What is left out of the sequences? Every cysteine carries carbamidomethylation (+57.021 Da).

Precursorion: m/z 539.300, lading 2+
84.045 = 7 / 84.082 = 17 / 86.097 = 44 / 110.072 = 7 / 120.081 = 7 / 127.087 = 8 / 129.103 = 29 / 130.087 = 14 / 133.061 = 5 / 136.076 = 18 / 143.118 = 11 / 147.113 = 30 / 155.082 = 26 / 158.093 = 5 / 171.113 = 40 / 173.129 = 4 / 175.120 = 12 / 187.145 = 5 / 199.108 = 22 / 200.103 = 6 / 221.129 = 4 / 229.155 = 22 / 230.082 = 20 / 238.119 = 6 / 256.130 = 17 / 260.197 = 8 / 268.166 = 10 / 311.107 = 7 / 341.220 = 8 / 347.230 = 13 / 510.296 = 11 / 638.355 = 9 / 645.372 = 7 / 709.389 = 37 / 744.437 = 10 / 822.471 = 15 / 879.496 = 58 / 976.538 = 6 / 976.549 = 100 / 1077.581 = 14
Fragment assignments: y1 (147.113), y2 (260.197), y3 (347.230), y4 (510.296), y5 (638.355), y6 (709.389), y7 (822.471), y8 (879.496), y9 (976.549), b2 (199.108), b3 (256.130), y1-H2O (129.103), y1-NH3 (130.087), b3-H2O (238.119), a2 (171.113), internal PG-CO (127.087), internal PG (155.082), internal AQ (200.103), internal PGL (268.166), Q-NH3 immonium (84.045), K-NH3 immonium (84.082), L/I immonium (86.097), Y immonium (136.076)
Hits:
1) TPGLAQYSIK (confidence 0.99)
Modified residues: none | Calculated monoisotopic mass: 1076.5866 Da | Cleavages seen: 9 of 9 | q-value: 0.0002 | Source protein: T-complex protein 1 subunit theta (SMACR_01988, A0A8S8ZQT0) | Protein's organism: Sordaria macrospora | Precursor neutral mass: 1076.585 Da | Residues whose order the peaks leave open: none

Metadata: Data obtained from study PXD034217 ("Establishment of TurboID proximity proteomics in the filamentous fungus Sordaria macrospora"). The biological material was derived from Sordaria macrospora. Cleaved with trypsin. Measured on Q Exactive HF. The peak lists were processed by MaxQuant, which moves fragments of known charge to their 1+ m/z.